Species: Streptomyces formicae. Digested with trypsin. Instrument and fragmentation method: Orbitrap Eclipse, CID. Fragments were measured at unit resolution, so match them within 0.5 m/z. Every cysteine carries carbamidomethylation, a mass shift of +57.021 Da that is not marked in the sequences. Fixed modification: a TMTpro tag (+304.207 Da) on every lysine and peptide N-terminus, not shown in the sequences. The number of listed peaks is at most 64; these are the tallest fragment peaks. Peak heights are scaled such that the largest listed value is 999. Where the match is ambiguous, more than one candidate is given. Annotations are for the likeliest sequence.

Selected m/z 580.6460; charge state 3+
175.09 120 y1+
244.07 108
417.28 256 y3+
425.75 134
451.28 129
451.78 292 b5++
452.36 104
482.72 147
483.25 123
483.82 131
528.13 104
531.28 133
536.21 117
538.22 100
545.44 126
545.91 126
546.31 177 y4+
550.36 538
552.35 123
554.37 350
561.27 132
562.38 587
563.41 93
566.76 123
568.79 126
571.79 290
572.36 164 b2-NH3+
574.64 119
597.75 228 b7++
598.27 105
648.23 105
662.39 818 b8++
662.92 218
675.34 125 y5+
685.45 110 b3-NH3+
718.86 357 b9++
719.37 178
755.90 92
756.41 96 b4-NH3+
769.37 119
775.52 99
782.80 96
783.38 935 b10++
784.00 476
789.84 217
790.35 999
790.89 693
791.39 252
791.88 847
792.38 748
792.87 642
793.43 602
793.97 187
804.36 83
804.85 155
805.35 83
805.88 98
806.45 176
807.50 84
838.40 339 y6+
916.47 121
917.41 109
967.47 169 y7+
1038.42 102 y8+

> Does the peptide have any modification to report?
No modifications to list.

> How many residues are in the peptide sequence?
The peptide has 11 residues.

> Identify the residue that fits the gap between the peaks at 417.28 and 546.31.
The gap equals 129.03 and corresponds to glutamate (E), which has a residue mass of 129.04.

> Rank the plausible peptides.
RQLAEYEEIER (prob. 99%)

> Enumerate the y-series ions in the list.
y1, y3, y4, y5, y6, y7 and y8.

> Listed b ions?
b5, b7, b8, b9 and b10.

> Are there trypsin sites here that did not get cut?
It contains 1, located after R1.

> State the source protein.
Transcriptional regulator, PadR family (KY5_0822c, A0A291Q261), residues 124 to 134.